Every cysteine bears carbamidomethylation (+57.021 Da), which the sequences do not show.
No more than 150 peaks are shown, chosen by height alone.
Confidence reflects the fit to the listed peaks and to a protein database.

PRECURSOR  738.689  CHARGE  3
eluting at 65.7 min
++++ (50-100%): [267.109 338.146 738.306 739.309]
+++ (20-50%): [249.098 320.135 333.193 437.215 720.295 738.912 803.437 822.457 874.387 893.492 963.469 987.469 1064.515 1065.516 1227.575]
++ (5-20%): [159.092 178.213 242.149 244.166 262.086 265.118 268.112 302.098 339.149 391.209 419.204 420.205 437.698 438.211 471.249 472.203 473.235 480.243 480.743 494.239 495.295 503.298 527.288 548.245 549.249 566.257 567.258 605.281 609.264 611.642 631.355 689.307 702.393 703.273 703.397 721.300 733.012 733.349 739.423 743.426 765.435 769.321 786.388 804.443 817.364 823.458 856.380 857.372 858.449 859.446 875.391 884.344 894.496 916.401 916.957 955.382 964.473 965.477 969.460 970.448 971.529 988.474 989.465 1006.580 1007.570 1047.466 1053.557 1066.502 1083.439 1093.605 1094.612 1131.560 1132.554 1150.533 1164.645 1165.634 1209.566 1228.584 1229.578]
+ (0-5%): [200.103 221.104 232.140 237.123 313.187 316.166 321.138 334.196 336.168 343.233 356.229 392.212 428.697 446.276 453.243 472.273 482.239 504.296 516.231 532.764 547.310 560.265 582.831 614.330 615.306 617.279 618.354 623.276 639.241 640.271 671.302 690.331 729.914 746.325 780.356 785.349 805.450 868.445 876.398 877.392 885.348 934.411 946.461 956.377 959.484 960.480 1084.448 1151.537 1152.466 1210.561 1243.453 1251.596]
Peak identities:
159.092 imm. W
237.123 b5++
316.166 y2-NH3+
333.193 y2+
334.196 y2+ isotope
428.697 b9-H2O++
437.698 b9++
446.276 y3+
473.235 b5+
482.239 y8++
494.239 b10++
503.298 y4+
532.764 y9++
560.265 b6+
605.281 y10-H2O++
614.330 y5-NH3+
631.355 y5+
671.302 b7-H2O+
689.307 b7+
702.393 y6+
703.397 y6+ isotope
733.012 prec-NH3+++
733.349 prec-NH3+++ isotope
803.437 y7+
804.443 y7+ isotope
805.450 y7+ 2nd isotope
817.364 b8+
856.380 b16++
874.387 b9+
875.391 b9+ isotope
876.398 b9+ 2nd isotope
963.469 y8+
964.473 y8+ isotope
965.477 y8+ 2nd isotope
969.460 b10-H2O+
970.448 b10-NH3+
987.469 b10+
988.474 b10+ isotope
1064.515 y9+
1065.516 y9+ isotope
1150.533 b11+
1151.537 b11+ isotope
1209.566 y10-H2O+
1210.561 y10-H2O+ isotope
1227.575 y10+
1228.584 y10+ isotope
1229.578 y10+ 2nd isotope
Putative peptide: AGSKESEQGLYTCTAQGIWK
Confidence in the match: confident, 99%
Molecular formula: C95H148N26O33S | Share of listed intensity explained: 34% | Protein match: complement subcomponent C1r (C1R, A0A1D5QCT0) | Species: Macaca mulatta
Looks chimeric with: KCSYTEDAQCIDGTIEVPK [z=3] - y2+ 244.166, y3+ 343.233, y4+ 472.273, b5+ 640.271, y7+ 743.426, b6+ 769.321, y8+ 858.449, b7+ 884.344, b8+ 955.382, b9+ 1083.439

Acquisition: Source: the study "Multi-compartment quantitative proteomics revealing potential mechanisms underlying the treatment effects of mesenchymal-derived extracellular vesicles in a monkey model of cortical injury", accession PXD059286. The sample was prepared from Macaca mulatta. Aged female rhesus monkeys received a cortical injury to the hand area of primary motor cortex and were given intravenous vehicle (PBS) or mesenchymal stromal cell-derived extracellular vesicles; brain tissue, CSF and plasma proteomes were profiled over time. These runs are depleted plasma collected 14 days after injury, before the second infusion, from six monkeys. Recorded for this sample: material: depleted plasma; health: cortical injury of primary motor cortex; time: 14 days after injury (before second infusion). Enzyme: trypsin. Spectra from Orbitrap Fusion Lumos, fragmentation method HCD.